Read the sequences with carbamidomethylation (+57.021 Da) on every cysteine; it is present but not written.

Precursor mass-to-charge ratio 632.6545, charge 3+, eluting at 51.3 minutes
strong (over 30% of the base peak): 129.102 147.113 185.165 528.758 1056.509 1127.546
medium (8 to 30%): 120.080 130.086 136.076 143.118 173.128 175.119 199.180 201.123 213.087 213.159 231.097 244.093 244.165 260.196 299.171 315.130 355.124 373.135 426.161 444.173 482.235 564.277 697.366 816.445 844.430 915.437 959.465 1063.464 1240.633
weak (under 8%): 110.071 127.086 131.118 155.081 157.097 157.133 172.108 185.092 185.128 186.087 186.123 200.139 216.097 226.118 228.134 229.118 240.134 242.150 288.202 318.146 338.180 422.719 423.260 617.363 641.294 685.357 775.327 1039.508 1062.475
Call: LVEENALAPDFSKGSYR - high, 99%
PTMs: none; Intensity explained: 65%; Cleavages seen: 10 of 16; Protein: Multimerin-1 (MMRN1, Q13201); Location: 1080-1096; Organism: Homo sapiens
Peaks accounted for:
imm. F: 120.080
imm. Y: 136.076
internal AL-CO: 157.133
y1: 175.119
internal PD-CO: 185.092
internal AL: 185.128
a2: 185.165
internal NA: 186.087
internal KG: 186.123
internal VE-CO: 201.123
internal PD: 213.087
b2: 213.159
internal EN-CO: 216.097
internal VE: 229.118
internal EN: 244.093
internal NAL: 299.171
internal ENA: 315.130
y2: 338.180
internal EEN-H2O: 355.124
internal EEN: 373.135
y7 2+: 422.719
internal EENA: 444.173
y4: 482.235
y9 2+: 528.758
y10 2+: 564.277
y6: 697.366
y7: 844.430
y8: 959.465
y9: 1056.509
y10: 1127.546
y11: 1240.633

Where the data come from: The analysed material came from Homo sapiens. Recorded for this sample: clinical group: histologically normal; time: adult; material: platelets; extract: SDS-PAGE gel protein fractionation; method: gel fractionation, LTQ Orbitrap Elite; fraction: 17. Protease for the digest: trypsin. Frag. method: HCD.